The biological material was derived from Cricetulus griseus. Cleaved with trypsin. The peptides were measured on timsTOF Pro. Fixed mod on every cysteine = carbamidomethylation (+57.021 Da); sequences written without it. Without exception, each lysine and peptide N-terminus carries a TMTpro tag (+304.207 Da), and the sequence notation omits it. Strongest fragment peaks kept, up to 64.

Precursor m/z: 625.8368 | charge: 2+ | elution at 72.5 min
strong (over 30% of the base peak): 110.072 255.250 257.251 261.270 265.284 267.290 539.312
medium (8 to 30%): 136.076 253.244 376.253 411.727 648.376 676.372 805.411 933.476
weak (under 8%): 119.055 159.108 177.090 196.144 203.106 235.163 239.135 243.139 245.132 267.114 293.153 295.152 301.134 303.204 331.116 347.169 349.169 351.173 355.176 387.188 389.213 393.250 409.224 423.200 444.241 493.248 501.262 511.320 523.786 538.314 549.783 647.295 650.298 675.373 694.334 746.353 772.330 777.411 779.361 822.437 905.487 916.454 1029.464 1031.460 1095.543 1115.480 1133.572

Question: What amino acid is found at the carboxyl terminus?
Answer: Valine, i.e. V.

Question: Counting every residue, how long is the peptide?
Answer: The peptide has 8 residues.

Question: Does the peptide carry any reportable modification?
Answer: None.

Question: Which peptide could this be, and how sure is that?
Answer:
- AYHEQLSV: near certain

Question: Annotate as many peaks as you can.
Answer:
mz,ion
110.072,Imm-H
136.076,Imm-Y
376.253,b1
511.320,a2
523.786,b6^2+
539.312,b2
648.376,a3
676.372,b3
805.411,b4
916.454,b5-17
933.476,b5
1133.572,b7